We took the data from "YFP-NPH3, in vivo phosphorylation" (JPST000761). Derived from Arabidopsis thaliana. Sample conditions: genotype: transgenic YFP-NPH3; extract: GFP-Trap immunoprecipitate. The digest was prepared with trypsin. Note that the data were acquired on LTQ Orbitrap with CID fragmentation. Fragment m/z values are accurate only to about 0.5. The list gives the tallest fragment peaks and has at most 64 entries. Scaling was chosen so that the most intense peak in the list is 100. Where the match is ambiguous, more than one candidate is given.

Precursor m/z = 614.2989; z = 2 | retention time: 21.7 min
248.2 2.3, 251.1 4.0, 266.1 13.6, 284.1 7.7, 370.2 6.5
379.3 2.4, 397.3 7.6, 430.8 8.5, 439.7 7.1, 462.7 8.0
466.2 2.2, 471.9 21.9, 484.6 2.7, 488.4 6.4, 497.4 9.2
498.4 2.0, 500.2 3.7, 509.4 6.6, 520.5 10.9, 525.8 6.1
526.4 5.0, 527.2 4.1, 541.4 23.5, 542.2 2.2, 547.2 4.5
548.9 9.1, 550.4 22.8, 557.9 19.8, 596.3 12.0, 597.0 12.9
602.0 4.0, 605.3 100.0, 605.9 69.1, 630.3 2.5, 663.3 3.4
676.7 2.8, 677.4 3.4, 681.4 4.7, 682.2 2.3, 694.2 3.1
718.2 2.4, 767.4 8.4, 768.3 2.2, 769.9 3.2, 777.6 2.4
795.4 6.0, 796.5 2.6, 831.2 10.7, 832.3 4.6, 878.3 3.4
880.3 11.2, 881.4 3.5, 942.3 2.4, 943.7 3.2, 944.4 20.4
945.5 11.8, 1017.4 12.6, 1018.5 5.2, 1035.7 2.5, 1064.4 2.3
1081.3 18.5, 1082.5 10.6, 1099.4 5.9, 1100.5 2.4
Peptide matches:
1. IGDM[Oxidation]NFHLHK | 0.99
Elemental formula: C54H82N16O15S; Precursor error: -2.8 ppm; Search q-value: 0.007
Peaks accounted for:
y2-H2O: 266.1
y2: 284.1
y3: 397.3
y7++: 471.9
b9++: 541.4
b5: 547.2
y9-H2O++: 548.9
y9++: 557.9
prec-H2O++: 605.3
y5-H2O: 663.3
y5: 681.4
y5 13C: 682.2
b6: 694.2
y6: 795.4
y6 13C: 796.5
b7: 831.2
b7 13C: 832.3
b8: 944.4
b8 13C: 945.5
b9-NH3: 1064.4
b9: 1081.3
b9 13C: 1082.5